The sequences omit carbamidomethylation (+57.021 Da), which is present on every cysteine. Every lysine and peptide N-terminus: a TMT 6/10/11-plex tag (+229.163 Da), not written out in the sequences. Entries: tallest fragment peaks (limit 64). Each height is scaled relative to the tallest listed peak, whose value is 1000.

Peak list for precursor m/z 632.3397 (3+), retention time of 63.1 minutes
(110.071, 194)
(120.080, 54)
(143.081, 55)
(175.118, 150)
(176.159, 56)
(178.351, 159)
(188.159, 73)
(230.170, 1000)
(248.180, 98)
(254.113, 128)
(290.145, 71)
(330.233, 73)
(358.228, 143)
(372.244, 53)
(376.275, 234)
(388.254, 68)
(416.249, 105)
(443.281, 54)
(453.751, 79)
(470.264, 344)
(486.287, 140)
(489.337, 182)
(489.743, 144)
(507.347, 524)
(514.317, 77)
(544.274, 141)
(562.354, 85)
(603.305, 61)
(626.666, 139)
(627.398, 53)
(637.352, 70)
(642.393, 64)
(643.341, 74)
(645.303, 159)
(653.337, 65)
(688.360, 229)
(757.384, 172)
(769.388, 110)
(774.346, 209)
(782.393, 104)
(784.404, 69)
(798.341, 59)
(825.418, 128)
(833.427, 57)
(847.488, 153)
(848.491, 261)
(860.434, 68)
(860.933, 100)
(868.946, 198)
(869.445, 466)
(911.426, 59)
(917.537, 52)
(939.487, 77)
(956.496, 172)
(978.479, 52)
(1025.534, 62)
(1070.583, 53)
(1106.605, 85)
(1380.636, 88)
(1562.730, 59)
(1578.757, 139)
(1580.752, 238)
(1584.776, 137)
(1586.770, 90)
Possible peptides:
1. PGCVNLSLHGIVEDR: 90%
Modified residues: only the fixed ones | Chemical formula: C78[13C]4H136N23[15N]O25S | Calculated mass: 1893.9934 Da | Share of listed intensity explained: 28% | Bonds covered: 8 of 14
Interpreted peaks: 175.12 [y1 +R] | 290.15 [y2 +D] | 688.36 [y6] | 825.42 [y7 +H] | 1025.53 [y9 +SL] | 544.27 [b3 +PGC] | 643.34 [b4 +V] | 757.38 [b5 +N] | 1070.58 [b8 +LSL] | 939.49 [b7-H2O] | 626.67 [parent-NH3+++] | 110.07 [immonium H] | 230.17 [cleaved tag]

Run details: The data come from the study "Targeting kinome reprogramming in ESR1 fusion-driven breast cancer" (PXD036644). The study's record names Homo sapiens and Mus musculus. Recorded for this sample: material: patient-derived xenograft tumor; clinical group: ER-positive breast cancer; fraction: 04. The proteins had been digested by trypsin. Fragmentation: HCD; instrument: LTQ Orbitrap.